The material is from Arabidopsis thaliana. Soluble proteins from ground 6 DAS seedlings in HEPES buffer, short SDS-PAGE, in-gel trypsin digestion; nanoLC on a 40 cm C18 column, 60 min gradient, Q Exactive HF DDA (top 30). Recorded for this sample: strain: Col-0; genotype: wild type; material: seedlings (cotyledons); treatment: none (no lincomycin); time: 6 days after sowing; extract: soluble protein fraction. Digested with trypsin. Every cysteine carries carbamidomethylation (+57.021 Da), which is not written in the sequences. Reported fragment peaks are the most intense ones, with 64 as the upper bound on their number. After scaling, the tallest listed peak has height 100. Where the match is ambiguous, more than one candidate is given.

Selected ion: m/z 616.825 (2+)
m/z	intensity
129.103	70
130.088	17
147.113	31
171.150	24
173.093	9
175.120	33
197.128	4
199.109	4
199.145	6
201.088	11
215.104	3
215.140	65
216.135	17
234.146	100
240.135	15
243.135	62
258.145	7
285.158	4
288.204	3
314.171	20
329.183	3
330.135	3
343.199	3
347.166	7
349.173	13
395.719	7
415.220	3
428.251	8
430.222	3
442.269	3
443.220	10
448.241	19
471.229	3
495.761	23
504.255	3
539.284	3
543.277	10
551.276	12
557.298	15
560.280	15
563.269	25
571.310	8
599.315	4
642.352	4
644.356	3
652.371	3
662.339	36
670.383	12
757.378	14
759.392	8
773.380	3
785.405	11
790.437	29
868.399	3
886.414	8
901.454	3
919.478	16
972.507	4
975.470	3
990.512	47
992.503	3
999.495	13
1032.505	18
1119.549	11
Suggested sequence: LEAEKVDVDSK - 99%
Molecular formula: C52H89N13O21 | Explained intensity: 80% | Cleavages seen: 10 of 10 | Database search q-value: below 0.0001 | Measured neutral mass: 1231.635 Da
Annotation:
- 234.146: y_2
- 129.103: y_1-18
- 215.140: a_2
- 243.135: b_2
- 990.512: y_9
- 662.339: y_6
- 147.113: y_1
- 790.437: y_7
- 563.269: y_5
- 495.761: y_9^2+
- 314.171: b_3
- 448.241: y_4
- 130.088: y_1-17
- 216.135: y_2-18
- 919.478: y_8
- 560.280: y_10^2+
- 240.135: internal EK-18
- 999.495: b_9
- 349.173: y_3
- 670.383: b_6
- 551.276: y_10-18^2+
- 785.405: b_7
- 201.088: internal EA
- 1119.549: y_10
- 443.220: b_4
- 173.093: internal EA-28
- 428.251: internal AEKV
- 571.310: b_5
- 395.719: y_7^2+
- 258.145: internal EK
- 972.507: y_9-18
- 901.454: y_8-18
- 652.371: b_6-18
- 415.220: a_4
- 343.199: internal KVD
- 442.269: internal KVDV
- 329.183: internal AEK
- 215.104: internal VD